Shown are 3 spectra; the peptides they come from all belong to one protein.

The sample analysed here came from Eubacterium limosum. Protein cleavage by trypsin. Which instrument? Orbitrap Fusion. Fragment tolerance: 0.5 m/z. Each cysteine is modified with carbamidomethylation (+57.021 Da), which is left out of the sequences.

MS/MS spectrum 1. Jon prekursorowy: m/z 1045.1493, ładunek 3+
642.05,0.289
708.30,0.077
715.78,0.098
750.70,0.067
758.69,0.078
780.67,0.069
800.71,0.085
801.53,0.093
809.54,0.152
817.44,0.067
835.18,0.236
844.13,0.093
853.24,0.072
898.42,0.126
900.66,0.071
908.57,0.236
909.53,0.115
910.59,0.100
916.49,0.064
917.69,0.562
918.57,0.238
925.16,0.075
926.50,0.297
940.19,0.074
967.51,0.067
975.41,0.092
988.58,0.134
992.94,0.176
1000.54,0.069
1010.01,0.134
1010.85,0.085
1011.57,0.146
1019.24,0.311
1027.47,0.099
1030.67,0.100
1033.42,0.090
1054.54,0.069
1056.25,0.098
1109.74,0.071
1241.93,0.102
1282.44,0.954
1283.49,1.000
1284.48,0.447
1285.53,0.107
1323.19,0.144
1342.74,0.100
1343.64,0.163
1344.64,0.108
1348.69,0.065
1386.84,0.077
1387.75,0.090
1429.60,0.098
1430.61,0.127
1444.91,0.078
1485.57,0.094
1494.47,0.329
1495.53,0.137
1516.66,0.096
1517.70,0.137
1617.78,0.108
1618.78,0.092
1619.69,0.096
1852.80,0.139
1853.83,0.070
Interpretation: YAESIKDQYGFTITSFPESANMYEDVK (99%)
Marked peaks: 642.05 y11++, 809.54 y14++ or b14++, 844.13 b15-H2O++, 853.24 b15++, 898.42 y7, 916.49 y16++, 917.69 b16-H2O++, 926.50 b16++, 967.51 y25+++, 975.41 b17++, 1030.67 b18-H2O++, 1056.25 y9, 1109.74 b20-H2O++, 1282.44 y11, 1429.60 y12, 1444.91 b25++, 1494.47 b26++, 1516.66 y13 or b13, 1617.78 b14 or y14

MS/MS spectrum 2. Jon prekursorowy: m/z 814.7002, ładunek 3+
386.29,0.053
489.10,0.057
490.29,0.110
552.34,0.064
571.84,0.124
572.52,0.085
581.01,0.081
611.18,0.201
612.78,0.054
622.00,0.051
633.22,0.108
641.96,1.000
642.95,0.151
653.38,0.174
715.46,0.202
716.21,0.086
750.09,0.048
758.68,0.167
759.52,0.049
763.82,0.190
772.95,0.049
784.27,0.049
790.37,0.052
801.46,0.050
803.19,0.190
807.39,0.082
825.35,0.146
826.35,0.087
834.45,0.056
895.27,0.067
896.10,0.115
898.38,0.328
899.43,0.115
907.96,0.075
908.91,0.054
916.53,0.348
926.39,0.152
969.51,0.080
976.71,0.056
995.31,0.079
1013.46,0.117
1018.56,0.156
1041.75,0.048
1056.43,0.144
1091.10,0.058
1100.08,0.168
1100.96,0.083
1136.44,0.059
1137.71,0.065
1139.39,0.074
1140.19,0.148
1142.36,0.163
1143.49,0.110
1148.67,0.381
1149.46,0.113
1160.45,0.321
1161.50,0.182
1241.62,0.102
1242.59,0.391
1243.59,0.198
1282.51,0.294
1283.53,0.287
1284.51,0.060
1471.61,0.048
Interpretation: DQYGFTITSFPESANMYEDVK (99%)
Marked peaks: 490.29 y4, 571.84 b10-H2O++, 581.01 b10++, 611.18 b5, 633.22 y11-NH3++ or y11-H2O++, 641.96 y11++, 653.38 y5, 715.46 y12++, 758.68 y13++, 763.82 b14-H2O++, 772.95 b14++, 784.27 y6, 807.39 b7-H2O, 825.35 b7, 826.35 b7 M+1, 895.27 b16++, 898.38 y7, 899.43 y7 M+1, 916.53 y16++, 926.39 b8, 969.51 y8, 1013.46 b9, 1018.56 y18++, 1056.43 y9, 1091.10 y19-H2O++, 1100.08 y19++, 1139.39 b20-H2O++, 1148.67 b20++, 1160.45 b10, 1161.50 b10 M+1, 1282.51 y11, 1283.53 y11 M+1

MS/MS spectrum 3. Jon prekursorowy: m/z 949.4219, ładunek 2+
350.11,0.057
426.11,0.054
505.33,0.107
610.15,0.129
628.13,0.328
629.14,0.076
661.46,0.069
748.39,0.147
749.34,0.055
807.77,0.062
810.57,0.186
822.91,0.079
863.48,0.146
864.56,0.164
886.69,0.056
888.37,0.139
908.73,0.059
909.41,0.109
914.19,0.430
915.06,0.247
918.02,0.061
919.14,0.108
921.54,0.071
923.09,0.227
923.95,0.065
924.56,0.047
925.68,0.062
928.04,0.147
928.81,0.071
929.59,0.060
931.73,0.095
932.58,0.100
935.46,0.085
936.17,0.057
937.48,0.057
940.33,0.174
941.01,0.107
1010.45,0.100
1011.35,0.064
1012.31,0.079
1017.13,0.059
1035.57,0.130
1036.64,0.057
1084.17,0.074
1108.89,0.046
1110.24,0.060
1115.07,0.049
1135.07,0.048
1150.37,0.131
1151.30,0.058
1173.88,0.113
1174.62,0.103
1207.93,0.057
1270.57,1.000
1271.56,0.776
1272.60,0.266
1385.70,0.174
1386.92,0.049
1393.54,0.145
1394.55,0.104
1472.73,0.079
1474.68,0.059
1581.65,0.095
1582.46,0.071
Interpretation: YDFSDPYFDSGVGMAVK (99%)
Marked peaks: 426.11 b3, 505.33 y5, 610.15 b5-H2O, 628.13 b5, 629.14 b5 M+1, 661.46 y7, 748.39 y8, 749.34 y8 M+1, 810.57 y15++, 863.48 y9, 888.37 b7, 940.33 parent-H2O++, 1010.45 y10, 1011.35 y10 M+1, 1035.57 b8, 1036.64 b8 M+1, 1150.37 b9, 1151.30 b9 M+1, 1270.57 y12, 1271.56 y12 M+1, 1385.70 y13, 1393.54 b12, 1394.55 b12 M+1, 1472.73 y14, 1581.65 b14, 1582.46 b14 M+1

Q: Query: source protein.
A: Glutamine ABC transporter substrate-binding protein (B2M23_07330, A0AAC9QTI4).

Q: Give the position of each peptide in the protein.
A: YDFSDPYFDSGVGMAVK (113-129), YAESIKDQYGFTITSFPESANMYEDVK (157-183), DQYGFTITSFPESANMYEDVK (163-183).

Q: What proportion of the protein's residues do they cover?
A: The protein has 259 residues and they cover 44 of them (17%).